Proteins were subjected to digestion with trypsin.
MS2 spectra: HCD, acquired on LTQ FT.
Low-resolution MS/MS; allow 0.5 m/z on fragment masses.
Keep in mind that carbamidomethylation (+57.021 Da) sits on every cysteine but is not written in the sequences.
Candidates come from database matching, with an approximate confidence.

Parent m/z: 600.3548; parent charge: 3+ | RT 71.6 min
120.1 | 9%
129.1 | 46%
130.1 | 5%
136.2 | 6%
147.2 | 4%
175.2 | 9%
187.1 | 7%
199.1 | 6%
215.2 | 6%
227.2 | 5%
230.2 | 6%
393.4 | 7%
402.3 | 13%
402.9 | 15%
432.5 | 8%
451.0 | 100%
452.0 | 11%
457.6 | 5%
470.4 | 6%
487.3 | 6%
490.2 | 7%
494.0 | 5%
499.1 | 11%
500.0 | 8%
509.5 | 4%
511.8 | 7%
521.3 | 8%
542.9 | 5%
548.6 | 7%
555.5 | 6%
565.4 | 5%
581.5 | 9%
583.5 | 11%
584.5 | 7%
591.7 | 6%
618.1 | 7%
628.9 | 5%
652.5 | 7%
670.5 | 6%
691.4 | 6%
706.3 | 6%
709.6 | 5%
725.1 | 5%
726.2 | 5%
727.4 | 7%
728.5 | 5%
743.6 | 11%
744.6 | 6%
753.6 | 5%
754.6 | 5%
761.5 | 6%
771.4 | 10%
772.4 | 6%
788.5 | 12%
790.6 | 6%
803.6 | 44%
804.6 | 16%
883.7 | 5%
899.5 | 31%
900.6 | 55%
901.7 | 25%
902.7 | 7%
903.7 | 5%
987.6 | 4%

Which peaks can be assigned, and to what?
mz,ion
175.2,y1
803.6,y7
402.3,y7++
900.6,y8
451.0,y8++
470.4,b4
583.5,b5
670.5,b6
771.4,b7
899.5,b8
499.1,b9++
652.5,b6-H2O
743.6,a7
120.1,imm(F)
772.4,b7 isotope
804.6,y7 isotope
901.7,y8 isotope

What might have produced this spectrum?
ERAILSTKPPGTFLLR [0.99]

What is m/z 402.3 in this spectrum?
The identity of the m/z 402.3 peak is y7++: the last 7 residues (PGTFLLR), charge 2+.

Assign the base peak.
The signal at m/z 451.0 corresponds to y8++, namely the last 8 residues (PPGTFLLR), charge 2+.